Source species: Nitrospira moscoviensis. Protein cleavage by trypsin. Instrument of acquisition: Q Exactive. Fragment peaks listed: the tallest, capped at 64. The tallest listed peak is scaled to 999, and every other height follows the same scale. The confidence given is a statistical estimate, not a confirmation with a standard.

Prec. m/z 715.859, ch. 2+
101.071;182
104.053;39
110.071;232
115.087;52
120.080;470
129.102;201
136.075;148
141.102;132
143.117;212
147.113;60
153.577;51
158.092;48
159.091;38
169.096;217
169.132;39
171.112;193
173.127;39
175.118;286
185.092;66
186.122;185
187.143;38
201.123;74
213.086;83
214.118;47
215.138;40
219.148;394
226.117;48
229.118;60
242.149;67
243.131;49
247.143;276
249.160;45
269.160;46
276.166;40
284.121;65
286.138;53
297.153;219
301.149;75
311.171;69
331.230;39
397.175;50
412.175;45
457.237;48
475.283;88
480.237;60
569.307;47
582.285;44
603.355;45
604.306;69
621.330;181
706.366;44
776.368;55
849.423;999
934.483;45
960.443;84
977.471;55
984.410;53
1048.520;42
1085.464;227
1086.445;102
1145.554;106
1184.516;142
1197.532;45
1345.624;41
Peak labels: 175.118: y1 +R; 276.166: y2 +T; 621.330: y5 +PFT; 849.423: y7 +PM; 977.471: y8 +Q; 1048.520: y9 +A; 171.112: b2 +GL; 286.138: b3 +D; 582.285: b6 +PAQ; 158.092: y1-17; 604.306: y5-17; 480.237: y8-18(2+); 143.117: a2; 284.121: internal DPA; 297.153: internal PAQ; 101.071: immonium Q; 104.053: immonium M; 120.080: immonium F
Best hit: GLDPAQPMPFTTR (good)
Chemical formula: C63H99N17O19S
Calculated monoisotopic mass: 1429.7024 Da
Bond coverage: 8 of 12
Protein match: Shikimate kinase (NITMOv2_3438, A0A0K2GFU0)
Residues: 47-59
Species: Nitrospira moscoviensis
Neutral mass: 1429.703 Da
Residues whose order the peaks leave open: G1-L2, P7-M8, P9-T11